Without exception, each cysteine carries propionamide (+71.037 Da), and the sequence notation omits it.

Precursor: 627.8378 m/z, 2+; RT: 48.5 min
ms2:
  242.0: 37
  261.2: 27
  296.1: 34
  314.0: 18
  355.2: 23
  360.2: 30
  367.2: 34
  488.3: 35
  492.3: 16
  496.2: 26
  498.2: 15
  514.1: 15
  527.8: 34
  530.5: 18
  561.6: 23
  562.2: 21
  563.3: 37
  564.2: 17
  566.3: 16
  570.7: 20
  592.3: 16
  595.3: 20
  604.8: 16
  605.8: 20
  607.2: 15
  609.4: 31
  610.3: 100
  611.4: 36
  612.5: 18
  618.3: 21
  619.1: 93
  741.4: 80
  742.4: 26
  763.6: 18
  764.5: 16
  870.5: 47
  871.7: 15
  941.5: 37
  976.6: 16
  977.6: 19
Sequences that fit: {"EALAENPGLVNK": "almost certain, 99%"}
Mods: none | Formula: C54H91N15O19 | Theoretical neutral mass: 1253.6616 Da | Mass error: -0.4 ppm | Intensity explained: 56% | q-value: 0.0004 | Protein: Glycine cleavage system H protein, mitochondrial (GCSH, P23434) | Protein's organism: Homo sapiens | Cleavage: one end was not made by the enzyme | Order not fixed by the main ion series: N6-L9, N11-K12
Peak annotations: y2 +NK at 261.2; y3 +V at 360.2; y7 at 741.4; y8 +E at 870.5; y9 +A at 941.5; y10^2+ +L at 527.8; y11^2+ +A at 563.3; b5 at 514.1; b4-H2O at 367.2; b5-H2O at 496.2; b6-H2O at 610.3; b10-H2O at 976.6; precursor-H2O^2+ at 619.1; b6-H2O iso1 at 611.4; y7 iso1 at 742.4; y8 iso1 at 871.7

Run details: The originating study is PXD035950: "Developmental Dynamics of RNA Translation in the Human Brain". The biological source of the sample is Homo sapiens. Sample conditions: material: neurons. For digestion, trypsin was used. Acquired on LTQ Orbitrap Velos with CID. Expect fragment mass errors of up to 0.5 m/z.